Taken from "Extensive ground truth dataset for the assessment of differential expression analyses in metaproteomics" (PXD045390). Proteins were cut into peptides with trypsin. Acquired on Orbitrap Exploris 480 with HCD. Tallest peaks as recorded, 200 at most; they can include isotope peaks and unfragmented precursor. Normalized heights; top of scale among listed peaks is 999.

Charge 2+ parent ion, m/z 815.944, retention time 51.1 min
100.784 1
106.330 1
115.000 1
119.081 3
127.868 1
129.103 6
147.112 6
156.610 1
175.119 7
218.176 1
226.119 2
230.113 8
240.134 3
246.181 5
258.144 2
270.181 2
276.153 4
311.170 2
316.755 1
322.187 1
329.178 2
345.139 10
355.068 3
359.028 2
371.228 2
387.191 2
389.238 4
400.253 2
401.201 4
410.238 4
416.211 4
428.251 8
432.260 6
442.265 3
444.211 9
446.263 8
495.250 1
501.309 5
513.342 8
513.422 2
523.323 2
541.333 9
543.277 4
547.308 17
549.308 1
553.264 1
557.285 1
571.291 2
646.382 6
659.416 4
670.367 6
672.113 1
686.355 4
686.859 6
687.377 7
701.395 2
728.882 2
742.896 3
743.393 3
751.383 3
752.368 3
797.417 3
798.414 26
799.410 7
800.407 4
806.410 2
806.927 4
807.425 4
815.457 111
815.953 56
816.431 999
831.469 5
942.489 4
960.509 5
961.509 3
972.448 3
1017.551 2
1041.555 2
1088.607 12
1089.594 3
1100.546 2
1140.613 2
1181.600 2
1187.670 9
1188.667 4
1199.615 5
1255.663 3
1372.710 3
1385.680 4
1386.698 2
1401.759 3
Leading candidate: TQDVVKEGDKVWVK (confident)
PTMs: none | Monoisotopic mass: 1629.8726 Da | Matched intensity: 9% | Bond coverage: 11 of 13 | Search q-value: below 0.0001 | Precursor neutral mass: 1629.873 Da | Residues the ladder does not order: T1-Q2, G8-D9
Matched peaks: 1088.61 y9; 345.14 b3; 444.21 b4; 1187.67 y10; 230.11 b2; 129.10 y1-H2O; 432.26 y3; 147.11 y1; 831.47 y7; 246.18 y2; 960.51 y8; 1199.62 b11; 659.42 y5; 806.93 prec-H2O++; 807.43 prec-H2O++ isotope; 942.49 y8-H2O; 543.28 b5; 1385.68 b12; 1188.67 y10 isotope; 416.21 a4; 972.45 b9; 1401.76 y12; 742.90 b13++; 743.39 b13++ isotope; 442.27 internal DVVK; 961.51 y8 isotope; 701.40 y12++; 1181.60 b11-H2O; 1100.55 b10